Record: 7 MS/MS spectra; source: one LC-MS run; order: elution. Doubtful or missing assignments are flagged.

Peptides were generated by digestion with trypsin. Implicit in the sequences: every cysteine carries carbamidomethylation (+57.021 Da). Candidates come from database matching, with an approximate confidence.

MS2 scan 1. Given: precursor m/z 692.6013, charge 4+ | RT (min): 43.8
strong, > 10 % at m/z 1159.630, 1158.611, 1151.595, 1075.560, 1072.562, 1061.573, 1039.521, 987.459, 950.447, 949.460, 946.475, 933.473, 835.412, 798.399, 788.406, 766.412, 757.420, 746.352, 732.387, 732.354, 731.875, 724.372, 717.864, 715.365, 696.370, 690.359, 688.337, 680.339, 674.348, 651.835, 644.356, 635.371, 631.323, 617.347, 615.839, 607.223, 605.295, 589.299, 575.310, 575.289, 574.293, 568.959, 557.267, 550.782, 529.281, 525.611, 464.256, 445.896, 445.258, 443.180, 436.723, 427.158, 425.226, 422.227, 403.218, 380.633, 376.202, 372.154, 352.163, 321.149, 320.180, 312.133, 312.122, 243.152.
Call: LDDGRIYQRPFGGQSKNFGGEQAAR
Probability correct: 90%
Lower-ranked matches: nothing close
Cleavages seen: 7 of 24
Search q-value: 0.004
Labelled peaks: y7 (688.34); y8 (835.41); y4 (445.26); y9 (949.46); y5 (574.29); y6 (631.32); b9-NH3++ (550.78); int(GGEQ) (372.15); a5 (529.28); b5 (557.27)

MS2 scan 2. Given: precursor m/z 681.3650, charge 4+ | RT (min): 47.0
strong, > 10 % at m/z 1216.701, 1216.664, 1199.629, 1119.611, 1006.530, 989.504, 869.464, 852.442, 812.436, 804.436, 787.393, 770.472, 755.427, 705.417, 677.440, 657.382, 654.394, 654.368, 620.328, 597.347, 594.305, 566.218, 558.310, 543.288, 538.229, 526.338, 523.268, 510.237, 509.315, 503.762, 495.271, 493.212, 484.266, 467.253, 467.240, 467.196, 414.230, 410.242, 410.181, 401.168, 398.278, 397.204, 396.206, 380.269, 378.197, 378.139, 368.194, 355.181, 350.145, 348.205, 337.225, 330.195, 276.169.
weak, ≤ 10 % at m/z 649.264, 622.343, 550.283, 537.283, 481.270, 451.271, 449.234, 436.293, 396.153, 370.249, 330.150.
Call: LGKVQMLAQAAEEHPLHGGTGIAHTR
Probability correct: 99%
Lower-ranked matches: nothing close
Cleavages seen: 14 of 25
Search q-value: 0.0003
Labelled peaks: y9 (869.46); y12 (1216.66); y10++ (503.76); y4 (484.27); b6 (657.38); y10 (1006.53); b4 (398.28); b4-H2O (380.27); b5 (526.34); y9-NH3 (852.44); y4-NH3 (467.24); y8 (812.44); y11 (1119.61); int(HPL) (348.21); y6 (654.37); y2 (276.17); y12-NH3 (1199.63); y3-NH3 (396.21); y7 (755.43); int(AAEE) (401.17); y10-NH3 (989.50); y5 (597.35); b5-NH3 (509.32); b7 (770.47); int(EEH) (396.15)

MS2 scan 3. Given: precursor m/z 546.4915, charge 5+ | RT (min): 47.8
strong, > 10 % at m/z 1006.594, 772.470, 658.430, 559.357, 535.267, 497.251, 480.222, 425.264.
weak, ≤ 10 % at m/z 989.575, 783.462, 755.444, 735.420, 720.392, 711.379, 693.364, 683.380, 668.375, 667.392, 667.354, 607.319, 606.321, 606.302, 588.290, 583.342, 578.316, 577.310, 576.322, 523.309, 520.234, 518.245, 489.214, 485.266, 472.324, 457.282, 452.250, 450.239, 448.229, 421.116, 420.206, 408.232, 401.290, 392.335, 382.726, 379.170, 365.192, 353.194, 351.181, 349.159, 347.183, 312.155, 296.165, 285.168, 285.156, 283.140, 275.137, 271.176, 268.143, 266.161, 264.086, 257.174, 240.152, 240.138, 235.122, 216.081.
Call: RQPDLTVCMEQVHKPHNVSAIIR
Probability correct: 90%
Lower-ranked matches: nothing close
Cleavages seen: 9 of 22
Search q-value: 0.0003
Labelled peaks: b4 (497.25); y7 (772.47); b4-NH3 (480.22); y9 (1006.59); y6 (658.43); int(PHNVS) (535.27); y5 (559.36); int(PH) (235.12); int(PHNVSA) (606.30); y2-NH3 (271.18); b6-H2O (693.36); y4 (472.32); b6-H2O++ (347.18); b2-NH3 (268.14); int(HNV) (351.18); int(HK) (266.16); a2 (257.17); b6 (711.38); y3 (401.29); b2 (285.17); y7-NH3 (755.44); b3-NH3 (365.19); int(PHNV) (448.23)

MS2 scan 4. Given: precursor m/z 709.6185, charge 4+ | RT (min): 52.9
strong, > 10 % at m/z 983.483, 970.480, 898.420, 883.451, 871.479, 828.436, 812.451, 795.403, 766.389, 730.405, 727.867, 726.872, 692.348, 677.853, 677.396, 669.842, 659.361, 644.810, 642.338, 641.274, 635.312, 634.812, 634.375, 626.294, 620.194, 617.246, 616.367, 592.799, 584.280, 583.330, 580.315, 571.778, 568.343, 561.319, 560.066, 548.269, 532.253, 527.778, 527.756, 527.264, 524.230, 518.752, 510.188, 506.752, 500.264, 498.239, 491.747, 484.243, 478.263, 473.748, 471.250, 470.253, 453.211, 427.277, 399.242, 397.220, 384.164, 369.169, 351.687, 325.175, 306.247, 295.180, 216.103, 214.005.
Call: RLEYRGYDSAGLAVVDAEGHMTRLR
Probability correct: 90%
Lower-ranked matches: nothing close
Cleavages seen: 7 of 24
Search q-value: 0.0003
Labelled peaks: b8++ (527.26); y5-NH3 (659.36); b3 (399.24); b11++ 13C (635.31); y3-NH3 (427.28); b13++ (726.87); b11-NH3++ (626.29); b16++ (883.45); y8-NH3++ (491.75); b11++ (634.81); y8++ (500.26); b18++ (983.48); b8-NH3++ (518.75); y10-H2O++ (584.28)

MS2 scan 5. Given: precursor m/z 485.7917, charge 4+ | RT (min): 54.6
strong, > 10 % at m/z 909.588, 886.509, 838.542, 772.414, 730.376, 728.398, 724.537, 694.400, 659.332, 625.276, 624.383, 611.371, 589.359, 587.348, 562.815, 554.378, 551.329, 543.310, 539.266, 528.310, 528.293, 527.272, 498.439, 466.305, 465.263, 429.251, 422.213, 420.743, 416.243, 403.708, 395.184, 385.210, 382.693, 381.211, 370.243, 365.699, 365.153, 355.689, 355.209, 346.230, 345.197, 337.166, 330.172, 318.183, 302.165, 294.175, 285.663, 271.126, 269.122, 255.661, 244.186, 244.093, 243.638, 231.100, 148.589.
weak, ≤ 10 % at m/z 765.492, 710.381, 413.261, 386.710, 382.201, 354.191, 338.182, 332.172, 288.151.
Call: MRKQDIIFAILKQHAK
Probability correct: 90%
Lower-ranked matches: nothing close
Cleavages seen: 6 of 15
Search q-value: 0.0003
Labelled peaks: b5 (659.33); b3 (416.24); b6 (772.41); y3 (355.21); int(RKQD) (528.29); b4-NH3 (527.27); y5 (611.37); b2-NH3 (271.13); b5++ (330.17); b9-H2O++ (543.31); int(LKQ) (370.24); b6++ (386.71); int(RKQ) (413.26); b2 (288.15); y3-NH3 (338.18)

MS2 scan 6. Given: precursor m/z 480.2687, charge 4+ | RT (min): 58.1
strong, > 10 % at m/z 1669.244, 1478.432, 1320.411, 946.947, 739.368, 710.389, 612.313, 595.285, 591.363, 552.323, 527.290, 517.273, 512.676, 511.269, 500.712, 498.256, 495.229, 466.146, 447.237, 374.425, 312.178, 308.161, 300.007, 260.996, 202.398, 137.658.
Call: QRPELDVRVLVDWHR
Probability correct: 80%
Lower-ranked matches: nothing close
Labelled peaks: y2 (312.18); y3 (498.26); b6 (739.37); y4-H2O (595.29); b4 (511.27)

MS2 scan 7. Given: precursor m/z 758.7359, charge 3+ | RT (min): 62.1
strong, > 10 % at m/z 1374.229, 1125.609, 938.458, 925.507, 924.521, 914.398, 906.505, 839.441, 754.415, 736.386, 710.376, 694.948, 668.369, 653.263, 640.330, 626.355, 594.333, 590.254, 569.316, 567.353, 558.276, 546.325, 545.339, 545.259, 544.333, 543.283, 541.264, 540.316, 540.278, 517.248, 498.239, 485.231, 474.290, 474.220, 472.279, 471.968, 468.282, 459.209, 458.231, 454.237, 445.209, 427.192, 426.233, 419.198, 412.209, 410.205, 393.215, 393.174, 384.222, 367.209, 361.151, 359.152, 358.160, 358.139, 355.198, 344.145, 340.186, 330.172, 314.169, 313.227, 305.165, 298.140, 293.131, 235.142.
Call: TLDEVKPEIAELAETYPEVK
Probability correct: 40%
Lower-ranked matches: nothing close
Labelled peaks: y4 (472.28); int(PEI) (340.19); b3 (330.17); y6 (736.39); int(EIA) (314.17); b6-H2O (668.37); b5 (558.28); b10-NH3++ (540.28); int(KPE) (355.20); int(KPEI) (468.28); int(DEV) (344.15); int(LDE) (358.16); b4 (459.21)